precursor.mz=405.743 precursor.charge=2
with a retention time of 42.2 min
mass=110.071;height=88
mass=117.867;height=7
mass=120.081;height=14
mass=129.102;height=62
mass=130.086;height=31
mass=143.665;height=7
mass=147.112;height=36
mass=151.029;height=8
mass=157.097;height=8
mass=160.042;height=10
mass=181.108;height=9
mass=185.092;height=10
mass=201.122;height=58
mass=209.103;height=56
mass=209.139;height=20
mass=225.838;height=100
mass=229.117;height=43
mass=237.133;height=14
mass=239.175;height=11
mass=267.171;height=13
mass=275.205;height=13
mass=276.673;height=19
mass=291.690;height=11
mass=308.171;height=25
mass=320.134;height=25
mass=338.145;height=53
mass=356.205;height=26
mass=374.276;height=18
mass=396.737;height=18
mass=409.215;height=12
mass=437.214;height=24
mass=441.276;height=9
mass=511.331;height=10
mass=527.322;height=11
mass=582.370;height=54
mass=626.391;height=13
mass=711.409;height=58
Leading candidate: VEAHVKK
Confidence: very high, 99%
Not ruled out: none in contention
Modified residues: none
Elemental formula: C36H63N11O10
Monoisotopic mass: 809.4759 Da
Matched intensity: 76%
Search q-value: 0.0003
Protein match: SWI/SNF complex subunit SMARCC1 (SMARCC1, Q92922)
Position in protein: 734-740
Taxon: Homo sapiens
Observed mass: 809.471 Da
Specificity: one end was not made by the enzyme
Fragment annotation:
- 147.112: y1
- 275.205: y2
- 374.276: y3
- 511.331: y4
- 582.370: y5
- 291.690: y5++
- 711.409: y6
- 356.205: y6++
- 229.117: b2
- 437.214: b4
- 129.102: y1-H2O
- 130.086: y1-NH3
- 201.122: a2
- 409.215: a4
- 396.737: precursor-H2O++
- 181.108: int AH-CO
- 209.103: int AH
- 209.139: int HV-CO
- 237.133: int HV
- 308.171: int AHV
- 320.134: int EAH-H2O
- 338.145: int EAH
- 110.071: Imm-H

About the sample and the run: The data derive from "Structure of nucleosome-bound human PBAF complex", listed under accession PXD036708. The sample under study is from Homo sapiens. Sample conditions: strain: Expi293F; material: purified recombinant PBAF complex bound to acetylated nucleosome; treatment: DSS cross-linking with ADP-BeF3. Cleavage enzyme: trypsin. Mass spectrometer Q Exactive, fragmentation HCD.